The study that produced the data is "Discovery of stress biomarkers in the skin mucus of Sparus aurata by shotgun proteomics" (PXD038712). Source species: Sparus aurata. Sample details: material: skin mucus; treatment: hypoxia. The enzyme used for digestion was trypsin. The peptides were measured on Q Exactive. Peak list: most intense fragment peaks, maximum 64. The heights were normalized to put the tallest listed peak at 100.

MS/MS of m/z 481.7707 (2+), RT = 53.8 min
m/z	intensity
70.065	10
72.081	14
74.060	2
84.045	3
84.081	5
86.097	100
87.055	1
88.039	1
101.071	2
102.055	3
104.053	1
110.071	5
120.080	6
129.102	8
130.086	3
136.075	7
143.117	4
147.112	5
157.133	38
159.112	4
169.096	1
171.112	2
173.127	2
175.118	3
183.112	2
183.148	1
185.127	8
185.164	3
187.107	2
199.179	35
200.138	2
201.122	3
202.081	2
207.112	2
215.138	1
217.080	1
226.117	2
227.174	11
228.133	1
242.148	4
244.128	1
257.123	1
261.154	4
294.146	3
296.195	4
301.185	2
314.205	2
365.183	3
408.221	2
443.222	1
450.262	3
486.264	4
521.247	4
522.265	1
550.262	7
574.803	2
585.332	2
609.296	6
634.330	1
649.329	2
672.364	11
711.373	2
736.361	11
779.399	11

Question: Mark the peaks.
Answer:
* 72.081 = V immonium
* 84.045 = Q-NH3 immonium
* 84.081 = K-NH3 immonium
* 86.097 = L/I immonium
* 101.071 = Q immonium
* 104.053 = M immonium
* 129.102 = y_1-H2O
* 130.086 = y_1-NH3
* 147.112 = y_1
* 159.112 = SV-CO internal
* 169.096 = SV-H2O internal
* 173.127 = LS-CO internal
* 183.112 = LS-H2O internal
* 187.107 = SV internal
* 199.179 = a_2
* 201.122 = LS internal
* 226.117 = SVG-H2O internal
* 227.174 = b_2
* 244.128 = SVG internal
* 257.123 = GQA internal
* 294.146 = y_2
* 296.195 = b_3-H2O
* 301.185 = y_3-CH4SO
* 314.205 = b_3
* 365.183 = y_3
* 486.264 = y_5-CH4SO
* 550.262 = y_5
* 585.332 = y_6-CH4SO
* 649.329 = y_6
* 672.364 = y_7-CH4SO
* 736.361 = y_7

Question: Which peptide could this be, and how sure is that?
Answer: LLSVGQAM[+15.9949]K
Est. probability: 99%
Probably mixed in: AIGISNFNK (2+, m/z 482.27): b_2 185.127, b_3 242.148, y_2 261.154, y_3 408.221, y_4 522.265, y_5 609.296, y_7 779.399